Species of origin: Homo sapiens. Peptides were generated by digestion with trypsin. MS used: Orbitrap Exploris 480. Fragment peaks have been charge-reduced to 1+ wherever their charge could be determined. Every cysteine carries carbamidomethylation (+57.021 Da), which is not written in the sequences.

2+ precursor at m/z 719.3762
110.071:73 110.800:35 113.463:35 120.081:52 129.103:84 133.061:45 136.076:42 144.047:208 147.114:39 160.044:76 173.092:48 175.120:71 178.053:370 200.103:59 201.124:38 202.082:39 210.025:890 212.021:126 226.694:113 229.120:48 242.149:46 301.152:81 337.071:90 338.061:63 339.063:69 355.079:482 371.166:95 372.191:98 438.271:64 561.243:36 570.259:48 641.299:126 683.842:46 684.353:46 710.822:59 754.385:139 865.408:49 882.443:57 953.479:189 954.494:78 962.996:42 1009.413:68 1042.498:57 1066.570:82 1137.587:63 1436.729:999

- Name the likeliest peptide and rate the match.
  TAQALAQLAAQHSQ, near certain, 99%

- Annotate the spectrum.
  110.07 -> immonium H, 173.09 -> b2, 301.15 -> b3, 371.17 -> y3, 372.19 -> b4, 570.26 -> y5, 641.30 -> y6, 754.39 -> y7, 865.41 -> y8-17, 882.44 -> y8, 953.48 -> y9, 1066.57 -> y10, 1137.59 -> y11

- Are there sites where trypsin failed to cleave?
  Missed sites: 0.